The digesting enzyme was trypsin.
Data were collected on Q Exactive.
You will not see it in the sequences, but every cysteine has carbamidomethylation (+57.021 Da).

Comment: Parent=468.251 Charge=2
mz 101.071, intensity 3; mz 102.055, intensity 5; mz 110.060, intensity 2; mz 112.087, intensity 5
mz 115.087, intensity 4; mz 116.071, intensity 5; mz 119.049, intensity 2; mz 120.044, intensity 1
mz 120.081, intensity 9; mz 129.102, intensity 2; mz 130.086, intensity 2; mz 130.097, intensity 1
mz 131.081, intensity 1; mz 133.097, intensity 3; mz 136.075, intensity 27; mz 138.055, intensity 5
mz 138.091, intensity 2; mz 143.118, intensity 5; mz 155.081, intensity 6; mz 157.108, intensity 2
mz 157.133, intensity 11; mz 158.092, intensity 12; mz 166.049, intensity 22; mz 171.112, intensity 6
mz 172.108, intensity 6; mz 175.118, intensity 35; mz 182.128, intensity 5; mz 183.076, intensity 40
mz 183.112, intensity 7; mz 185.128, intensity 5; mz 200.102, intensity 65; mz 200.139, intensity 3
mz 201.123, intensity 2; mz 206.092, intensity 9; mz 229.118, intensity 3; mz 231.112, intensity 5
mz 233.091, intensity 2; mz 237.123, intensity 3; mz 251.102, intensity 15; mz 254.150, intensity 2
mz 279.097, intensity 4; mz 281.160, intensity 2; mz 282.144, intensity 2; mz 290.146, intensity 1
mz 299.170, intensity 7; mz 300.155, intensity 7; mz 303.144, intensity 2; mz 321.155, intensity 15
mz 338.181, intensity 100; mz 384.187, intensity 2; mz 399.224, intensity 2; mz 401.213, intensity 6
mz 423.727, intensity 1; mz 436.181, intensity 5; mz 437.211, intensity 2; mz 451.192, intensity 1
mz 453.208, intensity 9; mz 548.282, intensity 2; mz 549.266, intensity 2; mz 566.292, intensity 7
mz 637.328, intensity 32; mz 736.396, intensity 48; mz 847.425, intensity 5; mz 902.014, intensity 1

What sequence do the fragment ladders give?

The neutral mass of the precursor (m/z 468.251, 2+) is 934.487 Da.

Start at 19.018 (water plus a proton) and follow the y series from the C-terminus:
y1 175.118: +156.100 = R
y2 338.181: +163.063 = Y
y3 453.208: +115.027 = D
y4 566.292: +113.084 = L/I
y5 637.328: +71.036 = A
y6 736.396: +99.068 = V
Between the last y ion and the whole peptide (MH+): 199.10 = tentatively A + Q, order unknown

b series from the N-terminal end, starting value H+ (1.007):
b2 200.102: +199.095 = tentatively A + Q, order unknown
b3 299.170: +99.068 = V

Sequence with mass gaps: <gap 199.095>VALDYR. L = Leu or Ile.

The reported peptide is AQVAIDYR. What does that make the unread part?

199.095 Da is AQ, whose residues add up to 199.096.
The peptide's calculated mass is 934.487 Da.

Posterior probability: 0.99
Peak annotations: 101.07 -> Imm-Q; 112.09 -> Imm-R-NH3; 136.08 -> Imm-Y; 143.12 -> internal VA-CO; 157.11 -> y1-H2O; 157.13 -> internal AI-CO; 158.09 -> y1-NH3; 171.11 -> internal VA; 172.11 -> a2; 175.12 -> y1; 183.08 -> b2-NH3; 185.13 -> internal AI; 200.10 -> b2; 201.12 -> internal ID-CO; 229.12 -> internal ID; 251.10 -> internal DY-CO; 279.10 -> internal DY; 281.16 -> b3-H2O; 282.14 -> b3-NH3; 299.17 -> b3; 300.16 -> internal AID; 321.16 -> y2-NH3; 338.18 -> y2; 399.22 -> internal VAID; 423.73 -> y7-H2O²⁺; 436.18 -> y3-NH3; 453.21 -> y3; 548.28 -> y4-H2O; 549.27 -> y4-NH3; 566.29 -> y4; 637.33 -> y5; 736.40 -> y6; 847.43 -> y7-NH3